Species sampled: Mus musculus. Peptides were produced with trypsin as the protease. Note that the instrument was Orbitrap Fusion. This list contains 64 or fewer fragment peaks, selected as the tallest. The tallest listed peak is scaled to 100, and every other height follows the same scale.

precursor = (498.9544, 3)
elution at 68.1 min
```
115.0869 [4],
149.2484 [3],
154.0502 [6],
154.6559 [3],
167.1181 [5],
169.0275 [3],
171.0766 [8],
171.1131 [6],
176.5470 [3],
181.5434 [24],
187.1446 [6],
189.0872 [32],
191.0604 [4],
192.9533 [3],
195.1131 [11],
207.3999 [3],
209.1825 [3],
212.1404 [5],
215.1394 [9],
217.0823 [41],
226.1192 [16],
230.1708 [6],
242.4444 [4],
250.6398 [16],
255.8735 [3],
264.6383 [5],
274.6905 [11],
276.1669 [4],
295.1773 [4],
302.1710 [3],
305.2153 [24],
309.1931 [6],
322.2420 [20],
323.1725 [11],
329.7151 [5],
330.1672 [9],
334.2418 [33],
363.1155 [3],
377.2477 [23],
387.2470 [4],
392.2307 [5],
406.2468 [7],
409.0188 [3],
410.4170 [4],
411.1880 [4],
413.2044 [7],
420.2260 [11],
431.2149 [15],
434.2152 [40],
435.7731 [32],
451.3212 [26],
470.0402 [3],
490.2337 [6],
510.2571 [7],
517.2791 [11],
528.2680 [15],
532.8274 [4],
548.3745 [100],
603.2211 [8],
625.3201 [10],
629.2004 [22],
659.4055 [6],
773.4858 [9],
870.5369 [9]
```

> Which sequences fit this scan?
{"SEITPPPPQPK[TMTpro]": "99%"}

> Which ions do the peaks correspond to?
y1 = 451.3212; y2 = 548.3745; y2 2+ = 274.6905; y4 = 773.4858; y4 2+ = 387.2470; y5 = 870.5369; y5 2+ = 435.7731; y7 2+ = 532.8274; b2 = 217.0823; b3 = 330.1672; b4 = 431.2149; b5 = 528.2680; b6 = 625.3201; y3-NH3 = 659.4055; b4-H2O = 413.2044; b5-H2O = 510.2571; a2 = 189.0872; a3 = 302.1710; PP-CO internal = 167.1181; IT-CO internal = 187.1446; PP internal = 195.1131; IT internal = 215.1394; PQ internal = 226.1192; PPQ internal = 323.1725; PPPQ internal = 420.2260; PPPPQ internal = 517.2791; tag ion = 305.2153

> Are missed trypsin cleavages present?
None.

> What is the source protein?
Lipoamide acyltransferase component of branched-chain alpha-keto acid dehydrogenase complex, mitochondrial (Dbt, P53395), residues 223 to 233.

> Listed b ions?
b2, b3, b4, b5 and b6.